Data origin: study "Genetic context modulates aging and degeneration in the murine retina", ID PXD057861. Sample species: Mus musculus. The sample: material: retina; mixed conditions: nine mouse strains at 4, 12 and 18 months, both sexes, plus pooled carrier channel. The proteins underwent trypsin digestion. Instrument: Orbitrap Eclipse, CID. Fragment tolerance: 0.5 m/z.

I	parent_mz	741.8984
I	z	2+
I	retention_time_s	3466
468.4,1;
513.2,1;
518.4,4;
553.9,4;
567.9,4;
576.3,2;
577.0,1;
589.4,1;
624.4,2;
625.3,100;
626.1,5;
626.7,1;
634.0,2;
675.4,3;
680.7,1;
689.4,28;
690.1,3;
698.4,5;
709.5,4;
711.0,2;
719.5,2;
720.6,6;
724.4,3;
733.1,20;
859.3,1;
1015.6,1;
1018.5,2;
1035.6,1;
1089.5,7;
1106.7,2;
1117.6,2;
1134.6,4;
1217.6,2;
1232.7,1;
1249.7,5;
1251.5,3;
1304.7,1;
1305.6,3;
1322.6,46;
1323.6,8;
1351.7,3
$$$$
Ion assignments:
b2 +[TMTpro]-YR: 624.4
b6: 1035.6
b6²⁺: 518.4
b7 +V: 1134.6
b7²⁺: 567.9
b8 +D: 1249.7
b8²⁺: 625.3
b9²⁺ +Q: 689.4
b3-NH3: 720.6
a3: 709.5
parent-H2O²⁺: 733.1
Putative IDs:
- [TMTpro]-YRLPSNVDQS, confident, 99%
Error: +1.6 ppm; Bond coverage: 5 of 9; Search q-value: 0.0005; Observed mass: 1481.782 Da